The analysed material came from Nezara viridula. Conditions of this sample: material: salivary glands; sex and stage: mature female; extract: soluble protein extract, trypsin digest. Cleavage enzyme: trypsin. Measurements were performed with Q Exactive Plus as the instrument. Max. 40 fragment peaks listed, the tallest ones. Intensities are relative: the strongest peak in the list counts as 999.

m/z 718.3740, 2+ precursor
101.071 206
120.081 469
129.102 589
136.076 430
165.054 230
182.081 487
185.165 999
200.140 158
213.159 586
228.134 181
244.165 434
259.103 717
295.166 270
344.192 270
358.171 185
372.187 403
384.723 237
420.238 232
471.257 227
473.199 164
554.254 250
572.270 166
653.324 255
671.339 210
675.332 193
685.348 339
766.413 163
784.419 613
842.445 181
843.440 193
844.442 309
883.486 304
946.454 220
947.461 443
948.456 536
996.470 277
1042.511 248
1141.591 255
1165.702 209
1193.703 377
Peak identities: 101.071: imm(Q) | 136.076: imm(Y) | 182.081: y1 | 185.165: a2 | 213.159: b2 | 259.103: internal SGN | 295.166: y2 | 358.171: internal VSGN | 372.187: internal SGNI | 685.348: b7 | 766.413: b8-H2O | 784.419: b8 | 883.486: b9 | 1141.591: b12
Possible peptides:
  VISAEGQVVSGNIY (confidence 90%)
Modified residues: none
Molecular formula: C63H102N16O22
Calculated mass: 1434.7355 Da
Error: -1.4 ppm
Intensity explained: 45%
Protein match: Cystatin domain-containing protein (NEZAVI_LOCUS14760, A0A9P0HSA7)
Location: 59-72
Taxon: Nezara viridula
Neutral mass: 1434.733 Da
Peptide ends: one end was not made by the enzyme